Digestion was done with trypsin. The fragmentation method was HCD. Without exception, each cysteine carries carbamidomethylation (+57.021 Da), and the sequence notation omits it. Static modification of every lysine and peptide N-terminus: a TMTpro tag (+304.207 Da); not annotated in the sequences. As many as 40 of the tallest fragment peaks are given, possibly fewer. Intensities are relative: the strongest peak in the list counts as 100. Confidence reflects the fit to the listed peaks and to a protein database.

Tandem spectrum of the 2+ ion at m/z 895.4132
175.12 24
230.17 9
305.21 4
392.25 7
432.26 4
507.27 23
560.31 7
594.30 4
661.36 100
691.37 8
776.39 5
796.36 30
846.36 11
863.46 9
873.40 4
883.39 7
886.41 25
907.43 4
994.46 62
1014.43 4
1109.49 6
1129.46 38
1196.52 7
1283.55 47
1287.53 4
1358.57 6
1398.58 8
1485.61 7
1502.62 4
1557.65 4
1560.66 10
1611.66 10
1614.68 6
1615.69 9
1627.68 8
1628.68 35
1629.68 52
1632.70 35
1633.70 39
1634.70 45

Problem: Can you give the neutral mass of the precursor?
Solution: 1788.812 Da = 2 × (m/z − 1.00728).

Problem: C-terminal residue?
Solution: R, that is, arginine.

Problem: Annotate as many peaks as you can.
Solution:
- 175.12: y1
- 432.26: y4
- 560.31: y6
- 661.36: y7
- 776.39: y8
- 907.43: y9
- 994.46: y10
- 1109.49: y11
- 1196.52: y12
- 1283.55: y13
- 1398.58: y14
- 392.25: b1
- 507.27: b2
- 594.30: b3
- 796.36: b5
- 883.39: b6
- 1014.43: b7
- 1129.46: b8
- 1287.53: b10
- 1358.57: b11
- 1502.62: b13
- 886.41: precursor-H2O++
- 305.21: cleaved tag

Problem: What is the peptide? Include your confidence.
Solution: {"SDSSDSMDTGAGSIR": "confident"}

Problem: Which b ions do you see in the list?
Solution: b1, b2, b3, b5, b6, b7, b8, b10, b11 and b13.

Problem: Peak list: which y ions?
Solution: y1, y4, y6, y7, y8, y9, y10, y11, y12, y13 and y14.

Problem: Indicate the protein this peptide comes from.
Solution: ATPase inhibitor, mitochondrial (Atp5if1, O35143), residues 27 to 41.